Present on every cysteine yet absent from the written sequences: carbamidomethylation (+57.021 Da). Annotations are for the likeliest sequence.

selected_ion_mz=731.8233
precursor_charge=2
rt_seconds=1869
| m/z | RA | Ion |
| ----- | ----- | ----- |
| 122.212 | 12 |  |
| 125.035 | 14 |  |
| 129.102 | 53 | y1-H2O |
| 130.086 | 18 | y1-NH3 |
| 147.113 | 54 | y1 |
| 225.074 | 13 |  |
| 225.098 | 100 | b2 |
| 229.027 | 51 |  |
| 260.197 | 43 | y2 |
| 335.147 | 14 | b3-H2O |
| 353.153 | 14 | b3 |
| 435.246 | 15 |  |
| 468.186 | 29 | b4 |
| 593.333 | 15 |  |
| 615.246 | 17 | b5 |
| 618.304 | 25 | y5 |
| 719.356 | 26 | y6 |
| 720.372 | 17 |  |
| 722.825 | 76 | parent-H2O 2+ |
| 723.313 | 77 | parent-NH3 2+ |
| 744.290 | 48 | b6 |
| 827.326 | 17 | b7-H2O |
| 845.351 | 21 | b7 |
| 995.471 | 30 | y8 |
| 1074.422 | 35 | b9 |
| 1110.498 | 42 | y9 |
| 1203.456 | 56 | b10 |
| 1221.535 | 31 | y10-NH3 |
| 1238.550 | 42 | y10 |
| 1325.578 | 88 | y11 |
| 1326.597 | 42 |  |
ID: HSQDFETNDELK - firm, 99%
PTMs: none; Calculated monoisotopic mass: 1461.6372 Da; Precursor error: -3.5 ppm; Backbone bonds with an ion: 10 of 11; Taxon: Homo sapiens; Precursor neutral mass: 1461.632 Da; Stretches of unproven order: N8-D9

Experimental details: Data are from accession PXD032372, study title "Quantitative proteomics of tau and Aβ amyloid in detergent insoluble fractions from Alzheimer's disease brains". The sample is from Homo sapiens. Protease: trypsin. Mass spectrometer Orbitrap Eclipse, fragmentation HCD.